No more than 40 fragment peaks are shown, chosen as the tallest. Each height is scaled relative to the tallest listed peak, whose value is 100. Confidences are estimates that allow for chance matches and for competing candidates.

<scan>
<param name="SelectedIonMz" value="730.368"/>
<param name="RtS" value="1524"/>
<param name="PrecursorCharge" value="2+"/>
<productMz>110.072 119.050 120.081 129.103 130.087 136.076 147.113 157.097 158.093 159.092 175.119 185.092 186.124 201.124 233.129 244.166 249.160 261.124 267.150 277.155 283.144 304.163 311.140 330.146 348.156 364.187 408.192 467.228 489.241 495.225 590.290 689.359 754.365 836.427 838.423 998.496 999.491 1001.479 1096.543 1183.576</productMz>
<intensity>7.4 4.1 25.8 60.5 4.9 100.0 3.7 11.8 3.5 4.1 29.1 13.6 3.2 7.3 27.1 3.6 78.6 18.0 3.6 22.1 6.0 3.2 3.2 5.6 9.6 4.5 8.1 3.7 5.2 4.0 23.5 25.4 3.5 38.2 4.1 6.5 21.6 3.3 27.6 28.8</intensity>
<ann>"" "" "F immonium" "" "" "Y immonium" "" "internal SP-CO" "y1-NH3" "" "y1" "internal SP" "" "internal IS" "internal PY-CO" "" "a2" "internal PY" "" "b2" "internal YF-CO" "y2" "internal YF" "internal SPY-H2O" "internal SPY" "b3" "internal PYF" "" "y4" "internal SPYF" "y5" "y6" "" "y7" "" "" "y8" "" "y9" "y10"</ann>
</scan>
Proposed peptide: YISPYFVTNAER [confident]
Elemental formula: C68H98N16O20
Calculated mass: 1458.7143 Da
Intensity explained: 83%
Backbone bonds with an ion: 9 of 11
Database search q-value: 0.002
Protein's organism: Nitrospira moscoviensis

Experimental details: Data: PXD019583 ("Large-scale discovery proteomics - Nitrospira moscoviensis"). This sample is of Nitrospira moscoviensis origin. Recorded for this sample: strain: M-1; genome: NZ_CP011801.1; material: cells; medium: NOB mineral salts medium with nitrite; setting: membrane bioreactor, steady state; extract: membrane protein fraction (DDM solubilised). Digestion protease: trypsin. MS used: Q Exactive.